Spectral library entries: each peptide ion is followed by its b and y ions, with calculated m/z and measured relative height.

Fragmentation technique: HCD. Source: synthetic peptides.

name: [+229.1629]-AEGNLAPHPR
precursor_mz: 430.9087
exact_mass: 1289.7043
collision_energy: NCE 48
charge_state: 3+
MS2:
175.119(420) "y1"
205.119(70) "y3 2+"
253.645(10) "y4 2+"
272.172(679) "y2"
301.207(380) "b1"
409.231(140) "y3"
430.250(490) "b2"
487.271(609) "b3"
506.283(420) "y4"
577.320(50) "y5"
601.314(999) "b4"
714.398(30) "b5"
//

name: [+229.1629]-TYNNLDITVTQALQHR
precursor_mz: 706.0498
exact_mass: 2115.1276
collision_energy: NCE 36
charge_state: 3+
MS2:
175.119(390) "y1"
312.178(50) "y2"
331.218(100) "b1"
440.236(110) "y3"
494.281(170) "b2"
553.320(160) "y4"
608.324(390) "b3"
624.358(380) "y5"
722.367(609) "b4"
752.416(260) "y6"
835.451(190) "b5"
853.464(659) "y7"
950.478(999) "b6"
952.532(320) "y8"
971.515(40) "b15 2+"
1053.580(390) "y9"
1063.562(140) "b7"
1164.610(120) "b8"
1166.664(60) "y10"
1281.691(150) "y11"
//

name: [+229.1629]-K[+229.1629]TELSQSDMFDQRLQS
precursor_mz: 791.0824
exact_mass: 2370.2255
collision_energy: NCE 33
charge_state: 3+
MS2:
294.218(55) "b1 2+"
409.263(389) "b3 2+"
465.805(222) "b4 2+"
509.321(278) "b5 2+"
573.350(333) "b6 2+"
587.428(55) "b1"
616.866(166) "b7 2+"
631.352(999) "y5"
674.380(999) "b8 2+"
739.900(278) "b9 2+"
746.379(111) "y6"
813.434(111) "b10 2+"
870.948(833) "b11 2+"
893.448(111) "y7"
1024.488(222) "y8"
1139.515(55) "y9"
1226.547(166) "y10"
//

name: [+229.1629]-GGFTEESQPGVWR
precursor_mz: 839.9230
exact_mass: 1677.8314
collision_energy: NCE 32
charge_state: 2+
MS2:
175.119(689) "y1"
287.192(250) "b1"
344.213(230) "b2"
361.198(190) "y2"
460.267(30) "y3"
491.282(360) "b3"
517.288(60) "y4"
592.329(240) "b4"
614.341(689) "y5"
721.372(539) "b5"
742.399(120) "y6"
829.432(579) "y7"
850.414(649) "b6"
937.446(370) "b7"
958.474(360) "y8"
1065.505(999) "b8"
1087.517(200) "y9"
1162.558(20) "b9"
1188.564(250) "y10"
1219.579(210) "b10"
1318.648(280) "b11"
1335.633(110) "y11"
1392.654(150) "y12"
1504.727(210) "b12"
//

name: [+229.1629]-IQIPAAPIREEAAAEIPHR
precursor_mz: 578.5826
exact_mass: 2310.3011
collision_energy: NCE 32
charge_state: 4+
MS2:
175.119(190) "y1"
205.119(220) "y3 2+"
261.661(40) "y4 2+"
312.178(70) "y2"
326.182(10) "y5 2+"
343.254(100) "b1"
361.701(30) "y6 2+"
397.219(10) "y7 2+"
409.231(999) "y3"
432.738(10) "y8 2+"
471.313(689) "b2"
496.935(30) "y13 3+"
520.615(20) "y14 3+"
522.315(210) "y4"
576.644(160) "y16 3+"
584.397(599) "b3"
651.357(170) "y5"
696.373(60) "y12 2+"
722.394(110) "y6"
724.427(100) "b11 2+"
744.900(619) "y13 2+"
752.487(140) "b5"
759.946(240) "b12 2+"
780.418(300) "y14 2+"
793.432(40) "y7"
795.464(430) "b13 2+"
815.937(300) "y15 2+"
823.524(70) "b6"
830.983(380) "b14 2+"
864.469(819) "y8"
895.504(959) "b15 2+"
952.046(70) "b16 2+"
//

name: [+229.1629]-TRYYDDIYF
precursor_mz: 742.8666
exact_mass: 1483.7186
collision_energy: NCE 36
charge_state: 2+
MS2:
166.086(40) "y1"
329.150(40) "y2"
464.740(170) "b5 2+"
487.319(10) "b2"
522.253(999) "b6 2+"
578.795(50) "b7 2+"
660.327(20) "b8 2+"
928.473(60) "b5"
1043.500(350) "b6"
1156.584(40) "b7"
//

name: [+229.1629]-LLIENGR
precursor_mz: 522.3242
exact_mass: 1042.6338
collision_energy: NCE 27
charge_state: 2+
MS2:
175.119(260) "y1"
232.140(80) "y2"
343.254(619) "b1"
346.183(999) "y3"
456.338(460) "b2"
475.226(130) "y4"
569.422(559) "b3"
588.310(260) "y5"
698.465(859) "b4"
701.394(480) "y6"
812.508(210) "b5"
869.529(180) "b6"
//

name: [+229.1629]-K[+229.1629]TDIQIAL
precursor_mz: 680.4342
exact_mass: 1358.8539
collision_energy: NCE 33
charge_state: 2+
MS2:
203.139(30) "y2"
316.223(10) "y3"
458.797(90) "b4 2+"
522.826(999) "b5 2+"
557.366(20) "y5"
579.368(679) "b6 2+"
587.428(10) "b1"
614.887(569) "b7 2+"
803.503(40) "b3"
916.587(30) "b4"
1044.645(60) "b5"
1157.729(10) "b6"
//

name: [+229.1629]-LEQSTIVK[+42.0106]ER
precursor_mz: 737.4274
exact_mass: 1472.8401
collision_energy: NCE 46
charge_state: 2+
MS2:
175.119(999) "y1"
304.162(120) "y2"
343.254(470) "b1"
472.297(440) "b2"
573.336(120) "y4"
600.355(230) "b3"
686.420(40) "y5"
687.387(200) "b4"
787.467(30) "y6"
788.435(220) "b5"
874.499(70) "y7"
901.519(50) "b6"
1000.588(20) "b7"
1002.558(30) "y8"
//

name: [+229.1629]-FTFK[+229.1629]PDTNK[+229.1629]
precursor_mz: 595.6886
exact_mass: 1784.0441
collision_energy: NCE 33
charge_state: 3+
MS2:
376.276(70) "y1"
377.239(116) "b1"
478.286(70) "b2"
490.319(23) "y2"
491.810(372) "b4 2+"
580.856(70) "y6 2+"
591.366(488) "y3"
597.850(999) "b6 2+"
625.355(23) "b3"
654.390(70) "y7 2+"
704.914(139) "y8 2+"
706.393(23) "y4"
803.446(163) "y5"
//

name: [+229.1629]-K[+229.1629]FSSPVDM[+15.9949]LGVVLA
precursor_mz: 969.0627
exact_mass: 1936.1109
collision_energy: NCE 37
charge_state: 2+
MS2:
203.139(30) "y2"
587.428(70) "b1"
610.358(999) "b7 2+"
683.876(330) "b8 2+"
734.497(20) "b2"
740.418(90) "b9 2+"
768.928(230) "b10 2+"
818.463(30) "b11 2+"
821.529(30) "b3"
908.561(60) "b4"
1104.682(30) "b6"
1219.709(50) "b7"
//